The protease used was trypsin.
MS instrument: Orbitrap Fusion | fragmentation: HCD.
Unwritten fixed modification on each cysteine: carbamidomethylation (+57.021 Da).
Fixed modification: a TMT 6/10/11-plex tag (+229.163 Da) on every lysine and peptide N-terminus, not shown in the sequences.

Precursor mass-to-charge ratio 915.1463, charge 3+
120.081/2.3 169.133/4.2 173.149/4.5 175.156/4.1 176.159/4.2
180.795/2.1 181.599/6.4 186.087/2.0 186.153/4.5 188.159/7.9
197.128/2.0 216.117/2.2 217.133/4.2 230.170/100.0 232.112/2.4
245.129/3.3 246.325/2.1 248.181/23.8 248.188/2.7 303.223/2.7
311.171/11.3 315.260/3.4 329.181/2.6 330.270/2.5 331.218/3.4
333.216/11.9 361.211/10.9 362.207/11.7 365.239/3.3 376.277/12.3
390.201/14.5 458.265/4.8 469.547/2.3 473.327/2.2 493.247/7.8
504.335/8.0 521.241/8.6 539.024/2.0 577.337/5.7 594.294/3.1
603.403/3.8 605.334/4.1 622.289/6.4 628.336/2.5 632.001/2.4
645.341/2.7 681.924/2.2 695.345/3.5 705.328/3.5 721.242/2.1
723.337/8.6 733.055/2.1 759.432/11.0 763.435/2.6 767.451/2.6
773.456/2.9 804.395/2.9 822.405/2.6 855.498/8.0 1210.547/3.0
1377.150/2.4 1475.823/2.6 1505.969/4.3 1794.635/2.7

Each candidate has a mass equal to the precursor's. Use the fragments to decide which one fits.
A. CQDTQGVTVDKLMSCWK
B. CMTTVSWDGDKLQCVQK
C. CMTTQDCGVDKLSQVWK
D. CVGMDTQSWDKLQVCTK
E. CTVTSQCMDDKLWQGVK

The answer is CMTTVSWDGDKLQCVQK, option B. The number of matched b and y ions is 2 for A, 11 for B, 6 for C, 2 for D and 2 for E.

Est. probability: 99%
Assignments: y1 (376.277) | y2 (504.335) | y3 (603.403) | y4 (763.435) | y9++ (767.451) | b1 (390.201) | b2 (521.241) | b3 (622.289) | b4 (723.337) | b5 (822.405) | b8 (1210.547) | b4-H2O (705.328) | b5-H2O (804.395) | a1 (362.207) | a2 (493.247) | a3 (594.294) | a4 (695.345) | internal DGDK (645.341) | intact tag (230.170)